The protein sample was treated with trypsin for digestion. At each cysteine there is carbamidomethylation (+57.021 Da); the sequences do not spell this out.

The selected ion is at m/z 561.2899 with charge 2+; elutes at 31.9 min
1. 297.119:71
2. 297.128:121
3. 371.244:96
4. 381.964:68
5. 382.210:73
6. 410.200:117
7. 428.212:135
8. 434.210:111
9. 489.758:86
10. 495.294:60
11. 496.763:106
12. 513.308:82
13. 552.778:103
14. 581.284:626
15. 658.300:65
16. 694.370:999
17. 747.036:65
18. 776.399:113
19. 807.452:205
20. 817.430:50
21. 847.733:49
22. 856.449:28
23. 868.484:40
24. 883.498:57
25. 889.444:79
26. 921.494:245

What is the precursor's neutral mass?
(m/z − 1.00728) × 2 = 1120.565 Da.

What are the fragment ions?
297.12 -> b3-H2O, 410.20 -> b4-H2O, 428.21 -> b4, 552.78 -> p-NH3++, 581.28 -> y4, 694.37 -> y5, 807.45 -> y6, 921.49 -> y7

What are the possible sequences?
EANLLFCVR
Confidence: confident

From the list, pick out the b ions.
b4.

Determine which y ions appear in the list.
y4, y5, y6 and y7.

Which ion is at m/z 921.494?
Peak at m/z 921.494, assigned y7: the last 7 residues (NLLFCVR), charge 1+.

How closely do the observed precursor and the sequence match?
The m/z calculates to 561.2922, so the error is -4.2 ppm.